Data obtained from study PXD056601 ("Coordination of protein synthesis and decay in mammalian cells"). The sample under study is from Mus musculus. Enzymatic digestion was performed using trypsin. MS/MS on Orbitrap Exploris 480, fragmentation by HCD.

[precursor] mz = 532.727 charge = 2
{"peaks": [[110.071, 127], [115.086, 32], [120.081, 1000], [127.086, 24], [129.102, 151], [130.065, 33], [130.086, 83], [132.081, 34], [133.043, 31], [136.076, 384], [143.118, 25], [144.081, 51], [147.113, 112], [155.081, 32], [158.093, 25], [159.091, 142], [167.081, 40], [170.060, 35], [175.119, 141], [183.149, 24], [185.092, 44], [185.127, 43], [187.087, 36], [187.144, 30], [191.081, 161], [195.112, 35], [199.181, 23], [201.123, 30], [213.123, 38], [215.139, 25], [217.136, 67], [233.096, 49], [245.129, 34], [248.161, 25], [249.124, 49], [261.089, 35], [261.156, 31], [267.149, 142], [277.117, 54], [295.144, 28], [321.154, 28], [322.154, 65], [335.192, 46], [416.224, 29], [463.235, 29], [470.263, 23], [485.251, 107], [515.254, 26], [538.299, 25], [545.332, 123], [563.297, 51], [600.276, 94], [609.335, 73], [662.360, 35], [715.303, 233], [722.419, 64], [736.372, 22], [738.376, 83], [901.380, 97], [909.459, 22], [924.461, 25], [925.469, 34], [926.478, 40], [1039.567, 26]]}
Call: YWDDFYR (confidence 99%)
Modified residues: none; Elemental formula: C52H61N11O14; Intensity explained: 47%; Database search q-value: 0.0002; Protein: tRNA N(3)-cytidine methyltransferase METTL2 (Mettl2, Q8BMK1); Protein positions: 77-83; Species: Mus musculus; Precursor neutral mass: 1063.439 Da
Fragment ions: 120.081 is F immonium; 136.076 is Y immonium; 158.093 is y1-NH3; 159.091 is W immonium; 175.119 is y1; 321.154 is y2-NH3; 322.154 is a2; 485.251 is y3; 600.276 is y4; 715.303 is y5; 901.380 is y6